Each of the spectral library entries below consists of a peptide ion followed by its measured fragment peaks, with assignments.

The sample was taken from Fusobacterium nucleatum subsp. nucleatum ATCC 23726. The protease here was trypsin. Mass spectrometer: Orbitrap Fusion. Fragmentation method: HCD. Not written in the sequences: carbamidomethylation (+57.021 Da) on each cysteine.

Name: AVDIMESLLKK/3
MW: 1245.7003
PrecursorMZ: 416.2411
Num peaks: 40
120.081 52
128.107 9
129.102 57 y1-H2O
130.086 9 y1-NH3
141.102 5
143.118 59 a2
147.113 13 y1
156.102 7
169.134 4
171.113 11 b2
173.129 88
183.113 5
201.124 100
217.137 4
229.119 13
233.096 5
233.165 26
242.150 4
242.187 19
257.198 8 y2-H2O
261.091 11
261.160 4
270.182 13
275.208 30 y2
285.156 9
286.140 6 b3
312.156 8 int. ESL-H2O
330.113 9 int. MES-H2O
330.166 7 int. ESL
348.123 12 int. MES
353.219 6
381.214 6 b4-H2O
388.293 16 y3
443.197 8
501.377 9 y4
588.409 11 y5
657.467 8
717.452 11 y6
768.502 7
848.492 14 y7
Probability: 99%